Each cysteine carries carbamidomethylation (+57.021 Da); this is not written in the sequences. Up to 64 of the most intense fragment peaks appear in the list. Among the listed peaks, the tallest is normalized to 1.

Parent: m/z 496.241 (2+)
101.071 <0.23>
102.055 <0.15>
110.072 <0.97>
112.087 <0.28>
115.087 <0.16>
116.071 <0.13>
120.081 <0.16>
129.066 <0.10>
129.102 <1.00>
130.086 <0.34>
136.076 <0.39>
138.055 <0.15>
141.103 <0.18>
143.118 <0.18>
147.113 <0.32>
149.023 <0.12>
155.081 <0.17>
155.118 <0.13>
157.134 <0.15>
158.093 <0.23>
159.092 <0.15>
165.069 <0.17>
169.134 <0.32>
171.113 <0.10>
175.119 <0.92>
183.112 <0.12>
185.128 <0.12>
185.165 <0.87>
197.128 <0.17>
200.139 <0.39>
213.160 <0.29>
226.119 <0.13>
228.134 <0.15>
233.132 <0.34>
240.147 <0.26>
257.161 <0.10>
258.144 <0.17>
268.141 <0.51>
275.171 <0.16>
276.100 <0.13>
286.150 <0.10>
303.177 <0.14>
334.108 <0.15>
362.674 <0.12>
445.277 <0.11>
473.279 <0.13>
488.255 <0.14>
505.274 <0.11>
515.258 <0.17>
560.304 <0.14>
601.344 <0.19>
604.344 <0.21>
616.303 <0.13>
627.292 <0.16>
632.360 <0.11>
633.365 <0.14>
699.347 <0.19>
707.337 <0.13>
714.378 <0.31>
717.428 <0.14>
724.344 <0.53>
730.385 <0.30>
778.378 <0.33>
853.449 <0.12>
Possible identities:
1) (pyro)-QRPGMYTR: 90%
Mods: cyclisation to pyroglutamate on the N-terminus; Molecular formula: C42H66N14O12S; Theoretical neutral mass: 990.4705 Da; Share of listed intensity explained: 24%; Protein: DNA topoisomerase 4 subunit B (parE, A0ABR4RBA3); Species: Bordetella bronchiseptica; Order taken from the database: Q1-R2, G4-T7
Fragment annotation: 175.119 (y1+), 627.292 (y5+), 724.344 (y6+), 362.674 (y6++), 268.141 (b2+), 158.093 (y1-NH3+), 240.147 (a2+), 101.071 (Q immonium), 112.087 (R-NH3 immonium), 136.076 (Y immonium)

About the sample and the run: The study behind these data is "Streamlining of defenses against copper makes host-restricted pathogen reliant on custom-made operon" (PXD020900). The material is from Bordetella bronchiseptica. The proteins were cleaved with trypsin. The data come from Q Exactive.